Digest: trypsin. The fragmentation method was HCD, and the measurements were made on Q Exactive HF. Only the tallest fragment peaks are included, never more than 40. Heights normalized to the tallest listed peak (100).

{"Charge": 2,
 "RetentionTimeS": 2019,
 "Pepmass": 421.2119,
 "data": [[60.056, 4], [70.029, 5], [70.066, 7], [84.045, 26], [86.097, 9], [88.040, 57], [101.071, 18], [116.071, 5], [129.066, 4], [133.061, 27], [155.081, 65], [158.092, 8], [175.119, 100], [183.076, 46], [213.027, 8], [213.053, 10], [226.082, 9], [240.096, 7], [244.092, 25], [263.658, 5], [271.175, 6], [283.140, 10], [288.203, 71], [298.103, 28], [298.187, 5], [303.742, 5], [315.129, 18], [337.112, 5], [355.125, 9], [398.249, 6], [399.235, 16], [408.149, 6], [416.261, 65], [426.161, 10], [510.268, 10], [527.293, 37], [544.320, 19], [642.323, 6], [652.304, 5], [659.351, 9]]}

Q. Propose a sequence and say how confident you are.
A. (pyro)-QADQQLR [0.99]

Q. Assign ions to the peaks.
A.
ion	m/z
y1	175.119
y2	288.203
y3	416.261
a2	155.081
Imm-D	88.040
b2	183.076
y4-NH3	527.293
b3	298.103
a1	84.045
int DQ	244.092
y4	544.320
int ADQ	315.129
Imm-Q	101.071
y3-NH3	399.235
b4	426.161
Imm-L/I	86.097
y5	659.351
y1-NH3	158.092
b4-H2O	408.149
y3-H2O	398.249
y5-NH3	642.323
y2-NH3	271.175

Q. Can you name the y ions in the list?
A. y1, y2, y3, y4 and y5.

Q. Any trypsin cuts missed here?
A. None were missed.

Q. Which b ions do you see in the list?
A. b2, b3 and b4.